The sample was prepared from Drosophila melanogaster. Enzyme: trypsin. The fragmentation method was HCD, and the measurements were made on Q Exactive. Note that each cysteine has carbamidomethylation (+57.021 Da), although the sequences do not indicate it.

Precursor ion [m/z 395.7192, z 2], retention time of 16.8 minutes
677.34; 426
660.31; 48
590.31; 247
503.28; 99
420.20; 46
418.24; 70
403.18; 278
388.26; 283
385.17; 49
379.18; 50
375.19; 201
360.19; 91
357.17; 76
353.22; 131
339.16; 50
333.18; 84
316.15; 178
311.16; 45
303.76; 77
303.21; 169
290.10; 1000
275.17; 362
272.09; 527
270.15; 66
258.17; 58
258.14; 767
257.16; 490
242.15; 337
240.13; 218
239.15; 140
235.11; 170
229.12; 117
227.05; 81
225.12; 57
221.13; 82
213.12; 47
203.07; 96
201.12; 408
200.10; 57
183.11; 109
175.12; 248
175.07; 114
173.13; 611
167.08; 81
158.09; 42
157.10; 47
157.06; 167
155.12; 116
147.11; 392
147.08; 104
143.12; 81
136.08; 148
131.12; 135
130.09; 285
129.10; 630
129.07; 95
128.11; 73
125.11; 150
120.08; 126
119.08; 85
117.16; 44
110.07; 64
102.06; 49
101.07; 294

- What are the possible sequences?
  LSSDLQK, 99%

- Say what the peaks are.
  101.07 (immonium Q), 129.10 (y1-H2O), 130.09 (y1-NH3), 147.11 (y1), 173.13 (a2), 183.11 (b2-H2O), 201.12 (b2), 257.16 (y2-H2O), 258.14 (y2-NH3), 270.15 (b3-H2O), 272.09 (int(SSD-H2O)), 275.17 (y2), 290.10 (int(SSD)), 316.15 (int(SDL)), 375.19 (a4), 385.17 (b4-H2O), 388.26 (y3), 403.18 (b4), 503.28 (y4), 590.31 (y5), 660.31 (y6-NH3), 677.34 (y6)

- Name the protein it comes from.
  Protein purity of essence (poe, Q9VLT5), residues 1185 to 1191.

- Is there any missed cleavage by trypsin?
  No missed cleavages.